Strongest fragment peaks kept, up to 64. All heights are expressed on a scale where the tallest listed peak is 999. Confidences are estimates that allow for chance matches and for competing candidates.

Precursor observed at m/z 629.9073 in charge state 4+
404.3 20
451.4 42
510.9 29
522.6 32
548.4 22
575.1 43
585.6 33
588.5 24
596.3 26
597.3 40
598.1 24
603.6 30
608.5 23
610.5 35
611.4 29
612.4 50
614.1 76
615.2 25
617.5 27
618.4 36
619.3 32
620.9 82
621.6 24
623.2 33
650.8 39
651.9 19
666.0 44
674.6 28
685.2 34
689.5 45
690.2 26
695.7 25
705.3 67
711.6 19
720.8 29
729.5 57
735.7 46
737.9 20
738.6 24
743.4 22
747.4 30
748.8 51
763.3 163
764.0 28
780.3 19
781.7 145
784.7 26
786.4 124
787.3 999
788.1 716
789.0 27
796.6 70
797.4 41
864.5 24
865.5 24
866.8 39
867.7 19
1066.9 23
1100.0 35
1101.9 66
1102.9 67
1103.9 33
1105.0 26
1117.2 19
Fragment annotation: 404.3 b1+ | 451.4 y1+ | 781.7 b9++
Match: [TMTpro]-VLK[TMTpro]AQAQSQK[TMTpro]AK[TMTpro] (strong)
Modifications: a TMTpro tag on the N-terminus, a TMTpro tag on K3, a TMTpro tag on K10 and a TMTpro tag on K12
Calculated mass: 2515.5956 Da
Matched intensity: 5%
Bond coverage: 3 of 11
Protein: Large ribosomal subunit protein eL34 (RPL34, P49207)
Observed mass: 2515.600 Da
Stretches of unproven order: L2-Q9, K10-A11

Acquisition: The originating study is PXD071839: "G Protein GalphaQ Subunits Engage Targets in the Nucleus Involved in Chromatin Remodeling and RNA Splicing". The sample material stems from Homo sapiens. Sample details: strain: HEK293A; material: cells; extract: streptavidin pulldown of biotinylated proteins; multiplexed conditions: Galphaq(Q209L)-TurboID, Galphaq(wild type)-TurboID, TurboID-CaaX control. The enzyme used for digestion was trypsin. Mass spectrometer: Orbitrap Fusion. Fragmentation method: CID. Fragments were measured at unit resolution, so match them within 0.5 m/z.